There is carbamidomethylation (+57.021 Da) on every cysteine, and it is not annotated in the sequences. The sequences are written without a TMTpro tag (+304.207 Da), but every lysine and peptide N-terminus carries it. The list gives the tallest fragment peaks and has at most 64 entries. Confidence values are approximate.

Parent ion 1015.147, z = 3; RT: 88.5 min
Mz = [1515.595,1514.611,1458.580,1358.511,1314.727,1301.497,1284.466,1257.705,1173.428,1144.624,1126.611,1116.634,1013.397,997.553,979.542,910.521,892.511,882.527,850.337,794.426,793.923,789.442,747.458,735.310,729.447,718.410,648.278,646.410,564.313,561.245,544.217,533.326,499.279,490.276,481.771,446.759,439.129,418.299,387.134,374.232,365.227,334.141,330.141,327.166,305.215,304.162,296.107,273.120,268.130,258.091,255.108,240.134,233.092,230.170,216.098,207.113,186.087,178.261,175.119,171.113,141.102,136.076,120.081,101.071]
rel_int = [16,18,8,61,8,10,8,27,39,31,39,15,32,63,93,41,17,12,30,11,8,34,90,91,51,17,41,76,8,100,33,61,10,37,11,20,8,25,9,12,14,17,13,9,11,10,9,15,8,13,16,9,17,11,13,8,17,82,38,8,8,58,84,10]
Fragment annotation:
101.071 → imm. Q
120.081 → imm. F
136.076 → imm. Y
171.113 → int. LG
175.119 → y1
186.087 → int. QG
216.098 → int. SQ
255.108 → int. GSQ-18
258.091 → int. PC
273.120 → int. GSQ
304.162 → y2
305.215 → whole tag
330.141 → int. GSQG
387.134 → int. PCE
418.299 → b1
439.129 → int. CYD
533.326 → b2
544.217 → y4-17
561.245 → y4
646.410 → b3
648.278 → y5
729.447 → b4-18
735.310 → y6
747.458 → b4
850.337 → y7
882.527 → a5
892.511 → b5-18
910.521 → b5
979.542 → b6-18
997.553 → b6
1013.397 → y8
1116.634 → a7
1126.611 → b7-18
1144.624 → b7
1173.428 → y9
1257.705 → b8
1284.466 → y10-17
1301.497 → y10
1314.727 → b9
1358.511 → y11
1514.611 → y13
Interpretation: LDLTYSFLGSQGVGQCYDSSPCER
ID confidence: 0.99
Next best: nothing close
Formula: C124[13C]7H200N32[15N]2O45S2
Explained intensity: 79%
Bond coverage: 20 of 23
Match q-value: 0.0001
Protein match: Basement membrane-specific heparan sulfate proteoglycan core protein (Hspg2, Q05793)
Residues: 3404-3427
Neutral mass: 3042.419 Da
Order taken from the database: S10-Q11, G12-V13, P21-C22

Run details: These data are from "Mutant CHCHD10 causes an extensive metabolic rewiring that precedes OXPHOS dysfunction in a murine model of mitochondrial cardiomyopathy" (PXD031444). The origin of the sample is Mus musculus. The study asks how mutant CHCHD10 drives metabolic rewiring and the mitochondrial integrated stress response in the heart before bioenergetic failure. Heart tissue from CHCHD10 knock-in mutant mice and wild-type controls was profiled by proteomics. Enzyme: trypsin. Acquisition: HCD on Orbitrap Fusion Lumos.